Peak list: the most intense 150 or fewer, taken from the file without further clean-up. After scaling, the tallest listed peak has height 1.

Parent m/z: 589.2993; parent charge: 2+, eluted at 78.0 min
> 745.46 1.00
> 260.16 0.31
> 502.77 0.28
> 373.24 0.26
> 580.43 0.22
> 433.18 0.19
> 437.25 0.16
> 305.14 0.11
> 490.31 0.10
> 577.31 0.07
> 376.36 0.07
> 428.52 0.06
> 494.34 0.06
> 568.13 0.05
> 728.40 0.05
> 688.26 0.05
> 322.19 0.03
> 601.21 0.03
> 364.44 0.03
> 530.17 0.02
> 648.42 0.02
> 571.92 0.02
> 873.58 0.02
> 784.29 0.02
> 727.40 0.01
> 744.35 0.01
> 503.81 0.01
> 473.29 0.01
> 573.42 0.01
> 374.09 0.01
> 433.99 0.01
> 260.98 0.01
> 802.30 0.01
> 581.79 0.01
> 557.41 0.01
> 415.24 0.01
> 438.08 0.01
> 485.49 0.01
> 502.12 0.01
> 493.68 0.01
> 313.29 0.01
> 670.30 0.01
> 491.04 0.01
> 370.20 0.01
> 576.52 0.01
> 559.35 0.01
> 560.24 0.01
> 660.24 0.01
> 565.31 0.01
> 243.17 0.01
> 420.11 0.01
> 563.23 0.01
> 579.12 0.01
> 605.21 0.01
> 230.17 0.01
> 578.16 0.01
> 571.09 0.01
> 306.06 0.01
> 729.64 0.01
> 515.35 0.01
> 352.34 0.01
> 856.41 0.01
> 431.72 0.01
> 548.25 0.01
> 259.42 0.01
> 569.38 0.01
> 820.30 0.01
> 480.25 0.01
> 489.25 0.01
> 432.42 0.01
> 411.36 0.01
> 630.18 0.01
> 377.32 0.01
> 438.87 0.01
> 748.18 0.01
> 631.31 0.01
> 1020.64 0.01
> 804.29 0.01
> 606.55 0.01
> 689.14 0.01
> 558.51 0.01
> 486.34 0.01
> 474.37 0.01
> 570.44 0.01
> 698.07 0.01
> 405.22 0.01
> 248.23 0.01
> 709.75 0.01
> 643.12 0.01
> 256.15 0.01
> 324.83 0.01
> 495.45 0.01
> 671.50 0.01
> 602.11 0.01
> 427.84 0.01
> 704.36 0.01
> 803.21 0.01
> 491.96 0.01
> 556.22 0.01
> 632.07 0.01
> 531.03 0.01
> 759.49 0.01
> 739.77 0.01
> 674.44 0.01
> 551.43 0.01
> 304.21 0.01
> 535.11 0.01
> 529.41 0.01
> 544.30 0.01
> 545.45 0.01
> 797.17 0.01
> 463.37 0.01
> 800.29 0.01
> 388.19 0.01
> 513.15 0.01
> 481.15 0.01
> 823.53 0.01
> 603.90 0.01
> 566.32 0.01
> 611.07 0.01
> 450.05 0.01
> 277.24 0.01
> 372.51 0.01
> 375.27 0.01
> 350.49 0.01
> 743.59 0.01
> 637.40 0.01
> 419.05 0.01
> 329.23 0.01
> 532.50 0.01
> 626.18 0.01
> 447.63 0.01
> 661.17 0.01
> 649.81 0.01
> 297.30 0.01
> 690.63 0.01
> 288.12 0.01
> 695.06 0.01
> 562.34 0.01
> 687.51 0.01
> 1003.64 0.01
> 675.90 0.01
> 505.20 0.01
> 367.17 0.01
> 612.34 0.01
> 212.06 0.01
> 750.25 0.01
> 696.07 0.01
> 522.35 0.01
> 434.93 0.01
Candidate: (+42.01)-MMQPASNK(+229.16) - very high
PTMs: acetylation on the N-terminus and a TMT 6/10/11-plex tag on K8; Elemental formula: C46[13C]4H85N12[15N]O15S2; Matched intensity: 73%; Backbone bonds with an ion: 7 of 7; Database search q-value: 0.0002; From protein: DUF4203 domain-containing protein (PAPYR_6830, A0ABQ8UGZ8); Position in protein: 1-8
Peak annotations: 745.46 [y5], 502.77 [y7++], 373.24 [y5++], 580.43 [p-H2O++], 433.18 [b3], 437.25 [y6++], 305.14 [b2], 490.31 [y2], 577.31 [y3], 376.36 [y1], 728.40 [y5-NH3], 688.26 [b6], 601.21 [b5], 364.44 [y5-H2O++], 530.17 [b4], 648.42 [y4], 873.58 [y6], 433.99 [b3 isotope], 578.16 [y3 isotope], 377.32 [y1 isotope], 689.14 [b6 isotope], 602.11 [b5 isotope], 531.03 [b4 isotope]

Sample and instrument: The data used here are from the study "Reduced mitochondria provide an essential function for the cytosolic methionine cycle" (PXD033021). Species sampled: Paratrimastix pyriformis. Recorded for this sample: material: cells; tmt channels: differential centrifugation subcellular fractions (LOPIT). The protease used was trypsin. Fragmentation was carried out by CID, with Orbitrap Fusion as the instrument. Fragments were measured at unit resolution, so match them within 0.5 m/z.